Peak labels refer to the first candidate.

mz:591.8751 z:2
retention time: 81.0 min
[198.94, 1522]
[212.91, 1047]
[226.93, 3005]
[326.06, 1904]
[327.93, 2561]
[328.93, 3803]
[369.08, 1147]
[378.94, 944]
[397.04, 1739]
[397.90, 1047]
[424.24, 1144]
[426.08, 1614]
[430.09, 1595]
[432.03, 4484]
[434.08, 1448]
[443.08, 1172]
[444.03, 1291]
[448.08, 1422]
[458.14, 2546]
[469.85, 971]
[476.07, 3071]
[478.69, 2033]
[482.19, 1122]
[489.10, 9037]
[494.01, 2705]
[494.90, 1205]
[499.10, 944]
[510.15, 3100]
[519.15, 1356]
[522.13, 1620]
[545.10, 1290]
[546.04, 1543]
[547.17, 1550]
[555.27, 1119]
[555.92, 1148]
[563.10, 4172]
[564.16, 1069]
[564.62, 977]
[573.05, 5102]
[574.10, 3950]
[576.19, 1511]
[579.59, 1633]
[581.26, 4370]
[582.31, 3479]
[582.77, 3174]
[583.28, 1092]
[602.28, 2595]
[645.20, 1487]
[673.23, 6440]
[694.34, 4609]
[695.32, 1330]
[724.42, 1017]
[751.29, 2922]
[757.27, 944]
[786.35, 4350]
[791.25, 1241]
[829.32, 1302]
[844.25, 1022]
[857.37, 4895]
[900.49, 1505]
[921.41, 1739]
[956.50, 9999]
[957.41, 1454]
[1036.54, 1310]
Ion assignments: 432.03: y4, 489.10: y5 +G, 602.28: y6 +L, 673.23: y7 +A, 786.35: y8 +I, 857.37: y9 +A, 956.50: y10 +V, 478.69: y10^2, 226.93: b2 +II, 326.06: b3 +V, 397.04: b4 +A, 510.15: b5 +I, 581.26: b6 +A, 694.34: b7 +L, 751.29: b8 +G, 921.41: b10 +GI, 1036.54: b11 +D, 198.94: a2, 369.08: a4, 482.19: a5, 582.77: parent-H2O^2, 695.32: b7 iso1, 957.41: y10 iso1
Putative peptide: IIVAIALGGIDK (99%)
Modifications: none
Calculated mass: 1181.7384 Da
Error: -2.3 ppm
Neutral mass: 1181.736 Da

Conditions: Taxonomy: Rhizobium cf. leguminosarum. Protein digestion was performed with trypsin. MS/MS on LTQ Orbitrap Elite, fragmentation by CID. The fragment scans are low resolution (about ±0.5 m/z).